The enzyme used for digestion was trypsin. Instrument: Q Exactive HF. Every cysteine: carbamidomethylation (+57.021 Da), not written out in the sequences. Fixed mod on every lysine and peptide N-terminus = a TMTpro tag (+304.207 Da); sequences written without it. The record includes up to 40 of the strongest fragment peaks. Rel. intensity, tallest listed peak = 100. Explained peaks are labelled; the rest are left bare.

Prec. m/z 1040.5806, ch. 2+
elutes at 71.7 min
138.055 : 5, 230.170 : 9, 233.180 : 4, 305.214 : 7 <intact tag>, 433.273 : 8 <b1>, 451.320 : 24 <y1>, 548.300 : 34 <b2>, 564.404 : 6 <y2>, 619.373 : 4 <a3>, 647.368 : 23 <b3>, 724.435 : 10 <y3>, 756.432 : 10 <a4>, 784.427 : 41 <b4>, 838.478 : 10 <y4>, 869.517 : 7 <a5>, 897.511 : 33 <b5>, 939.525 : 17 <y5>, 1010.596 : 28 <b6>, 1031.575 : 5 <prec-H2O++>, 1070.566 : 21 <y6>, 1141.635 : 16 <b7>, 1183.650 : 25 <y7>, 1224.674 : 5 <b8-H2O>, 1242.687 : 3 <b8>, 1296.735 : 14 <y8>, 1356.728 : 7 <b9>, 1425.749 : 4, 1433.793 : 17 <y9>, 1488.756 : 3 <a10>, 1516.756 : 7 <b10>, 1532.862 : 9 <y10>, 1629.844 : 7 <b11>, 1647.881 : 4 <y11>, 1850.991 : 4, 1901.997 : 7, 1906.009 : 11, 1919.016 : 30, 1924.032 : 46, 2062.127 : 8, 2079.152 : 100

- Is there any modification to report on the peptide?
  None to report.

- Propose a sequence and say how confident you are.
  QDVHLLMTNCIK
Certainty: confident

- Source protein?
  AP-1 complex subunit gamma (Ap1g1, A0A8I5Y697), residues 125 to 136.

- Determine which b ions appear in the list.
  b1, b2, b3, b4, b5, b6, b7, b8, b9, b10 and b11.

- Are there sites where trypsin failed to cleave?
  Zero missed sites.

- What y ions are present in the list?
  y1, y2, y3, y4, y5, y6, y7, y8, y9, y10 and y11.